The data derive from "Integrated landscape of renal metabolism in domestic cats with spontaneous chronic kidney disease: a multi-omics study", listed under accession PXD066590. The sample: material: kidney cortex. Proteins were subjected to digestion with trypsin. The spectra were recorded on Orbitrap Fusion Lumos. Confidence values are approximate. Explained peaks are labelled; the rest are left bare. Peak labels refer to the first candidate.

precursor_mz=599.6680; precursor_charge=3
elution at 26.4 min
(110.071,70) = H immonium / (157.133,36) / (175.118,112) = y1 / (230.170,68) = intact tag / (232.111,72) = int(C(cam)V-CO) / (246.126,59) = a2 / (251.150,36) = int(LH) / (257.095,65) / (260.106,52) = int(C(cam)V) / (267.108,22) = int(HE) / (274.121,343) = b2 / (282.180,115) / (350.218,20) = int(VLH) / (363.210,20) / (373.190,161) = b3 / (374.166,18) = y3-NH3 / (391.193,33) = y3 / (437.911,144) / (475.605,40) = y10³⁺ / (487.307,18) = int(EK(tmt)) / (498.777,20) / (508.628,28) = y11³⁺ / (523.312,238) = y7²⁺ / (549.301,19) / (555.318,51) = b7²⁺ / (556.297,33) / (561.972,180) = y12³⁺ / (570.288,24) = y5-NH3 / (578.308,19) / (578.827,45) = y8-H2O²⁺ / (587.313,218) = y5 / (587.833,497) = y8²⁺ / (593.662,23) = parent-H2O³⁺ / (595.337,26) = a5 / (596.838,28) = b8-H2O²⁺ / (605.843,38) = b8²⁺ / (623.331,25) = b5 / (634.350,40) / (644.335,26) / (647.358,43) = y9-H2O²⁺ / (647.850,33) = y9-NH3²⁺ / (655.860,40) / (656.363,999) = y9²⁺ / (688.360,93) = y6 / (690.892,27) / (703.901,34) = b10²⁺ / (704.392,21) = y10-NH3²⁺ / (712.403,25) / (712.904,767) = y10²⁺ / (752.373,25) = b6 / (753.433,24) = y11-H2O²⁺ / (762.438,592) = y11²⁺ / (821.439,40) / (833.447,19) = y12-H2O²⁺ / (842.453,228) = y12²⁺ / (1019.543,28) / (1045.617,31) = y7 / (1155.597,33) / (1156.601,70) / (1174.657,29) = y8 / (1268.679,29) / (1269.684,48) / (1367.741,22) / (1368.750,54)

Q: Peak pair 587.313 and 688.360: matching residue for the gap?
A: The gap amounts to 101.047; the matching residue is threonine (T) at residue mass 101.048.

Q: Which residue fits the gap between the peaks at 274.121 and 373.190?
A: The gap is 99.069, which matches valine (V), residue mass 99.068.

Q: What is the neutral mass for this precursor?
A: 1795.982 Da, obtained as 3 × (m/z − 1.00728).

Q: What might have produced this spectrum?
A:
- LC(cam)VLHEK(tmt)TPVSER (confident, 99%)